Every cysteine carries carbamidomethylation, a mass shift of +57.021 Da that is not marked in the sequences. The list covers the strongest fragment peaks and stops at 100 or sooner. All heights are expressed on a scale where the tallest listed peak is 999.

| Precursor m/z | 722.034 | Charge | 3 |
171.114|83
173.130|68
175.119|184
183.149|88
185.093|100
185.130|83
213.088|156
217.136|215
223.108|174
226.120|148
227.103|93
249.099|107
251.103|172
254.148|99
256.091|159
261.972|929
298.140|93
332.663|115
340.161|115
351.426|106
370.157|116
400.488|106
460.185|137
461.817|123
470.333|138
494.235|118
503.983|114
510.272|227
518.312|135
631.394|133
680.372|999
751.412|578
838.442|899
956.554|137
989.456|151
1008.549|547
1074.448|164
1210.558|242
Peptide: MIDCAIIGGGPAGLSAGLYATR
ID confidence: 90%
Alternatives: -
Calculated monoisotopic mass: 2163.0816 Da; Cleavages seen: 6 of 21; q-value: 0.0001; Source protein: Thioredoxin reductase (trxB, P56431); Taxon: Helicobacter pylori; Residues whose order the peaks leave open: M1-A12, G13-L14, G17-L18, Y19-T21
Assignments:
171.114 → internal IG
175.119 → y1
185.130 → internal AI
217.136 → a2
226.120 → internal GPA
460.185 → internal IDCA
510.272 → y4
680.372 → y6
751.412 → y7
838.442 → y8
1008.549 → y10

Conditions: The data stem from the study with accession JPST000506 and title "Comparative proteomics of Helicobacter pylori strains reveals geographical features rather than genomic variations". The sample: organism: Helicobacter pylori. Enzyme used for proteolysis: trypsin.